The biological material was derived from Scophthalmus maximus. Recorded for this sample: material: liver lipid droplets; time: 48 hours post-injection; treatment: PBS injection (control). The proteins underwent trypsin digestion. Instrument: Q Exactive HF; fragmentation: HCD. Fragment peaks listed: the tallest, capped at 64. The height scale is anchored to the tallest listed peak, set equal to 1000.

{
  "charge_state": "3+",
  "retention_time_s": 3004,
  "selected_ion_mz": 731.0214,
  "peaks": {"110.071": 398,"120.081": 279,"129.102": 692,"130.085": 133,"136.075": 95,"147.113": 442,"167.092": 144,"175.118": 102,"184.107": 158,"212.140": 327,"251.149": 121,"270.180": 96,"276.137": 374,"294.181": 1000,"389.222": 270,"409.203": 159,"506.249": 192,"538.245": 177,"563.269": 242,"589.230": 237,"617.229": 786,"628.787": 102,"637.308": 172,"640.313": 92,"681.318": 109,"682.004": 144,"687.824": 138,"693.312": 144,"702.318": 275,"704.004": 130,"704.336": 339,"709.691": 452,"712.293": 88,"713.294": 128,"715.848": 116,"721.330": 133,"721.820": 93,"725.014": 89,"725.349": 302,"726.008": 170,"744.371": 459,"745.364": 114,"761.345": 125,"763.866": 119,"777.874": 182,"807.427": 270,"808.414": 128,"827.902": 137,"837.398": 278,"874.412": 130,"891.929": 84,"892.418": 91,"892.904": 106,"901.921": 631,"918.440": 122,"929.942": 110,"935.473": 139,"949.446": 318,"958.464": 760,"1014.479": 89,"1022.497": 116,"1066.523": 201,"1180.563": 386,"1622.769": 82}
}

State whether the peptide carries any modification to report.
Yes, modified as follows: oxidation on M1 and carbamidomethylation on H8.

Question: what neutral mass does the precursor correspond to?
Computed: 2190.042 Da. Method: (m/z − 1.00728) × 3.

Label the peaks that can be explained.
| m/z | ion |
|---|---|
| 294.18 | y2 |
| 958.46 | y16^2 |
| 129.10 | y1-H2O |
| 901.92 | y15^2 |
| 744.37 | y12^2 |
| 709.69 | p-CH4SO^3 |
| 147.11 | y1 |
| 110.07 | Imm-H |
| 1180.56 | y10 |
| 276.14 | b2 |
| 704.34 | b6 |
| 212.14 | b2-CH4SO |
| 949.45 | b16^2 |
| 725.35 | p-NH3^3 |
| 120.08 | Imm-F |
| 837.40 | y14^2 |
| 389.22 | b3 |
| 807.43 | y7 |
| 563.27 | b9^2 |
| 1066.52 | y9 |
| 506.25 | b8^2 |
| 777.87 | b13^2 |
| 538.25 | y4 |
| 637.31 | y5 |
| 409.20 | y3 |
| 935.47 | y8 |
| 687.82 | y11^2 |
| 721.33 | b12^2 |
| 130.09 | y1-NH3 |
| 918.44 | y8-NH3 |
| 1022.50 | y17^2 |
| 892.90 | y15-H2O^2 |
| 628.79 | b10^2 |
| 270.18 | internal GLV |
| 1014.48 | b17-NH3^2 |
| 725.01 | p-H2O^3 |
| 891.93 | b15^2 |

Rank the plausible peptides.
M[Oxidation]KLEADLH[Carbamidomethyl]NMQGLVEDFK (high, 90%)